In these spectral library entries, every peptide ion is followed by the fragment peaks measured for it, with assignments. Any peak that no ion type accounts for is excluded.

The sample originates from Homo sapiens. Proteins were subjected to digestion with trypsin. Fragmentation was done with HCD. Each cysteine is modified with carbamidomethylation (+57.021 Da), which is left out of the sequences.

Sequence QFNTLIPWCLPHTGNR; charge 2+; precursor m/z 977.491
159.091 ; intensité 249 <Imm-W>
329.183 ; intensité 31 <NTL internal>
473.213 ; intensité 41 <b4-H2O>
474.197 ; intensité 52 <b4-NH3>
491.225 ; intensité 38 <b4>
576.314 ; intensité 29 <a5>
586.298 ; intensité 55 <b5-H2O>
604.309 ; intensité 53 <b5>
619.296 ; intensité 44 <y10^2>
681.341 ; intensité 89 <y6>
700.366 ; intensité 27 <b6-NH3>
717.392 ; intensité 18 <b6>
794.425 ; intensité 29 <y7>
954.456 ; intensité 34 <y8>
968.476 ; intensité 24 <prec-H2O^2>
1140.528 ; intensité 26 <y9>
1143.533 ; intensité 20 <b9-NH3>
1219.576 ; intensité 18 <y10-H2O>
1220.568 ; intensité 54 <y10-NH3>
1237.589 ; intensité 1000 <y10>
1332.658 ; intensité 16 <y11-H2O>
1350.674 ; intensité 134 <y11>
1463.763 ; intensité 39 <y12>
1564.797 ; intensité 26 <y13>
1678.834 ; intensité 19 <y14>
How sure: 99%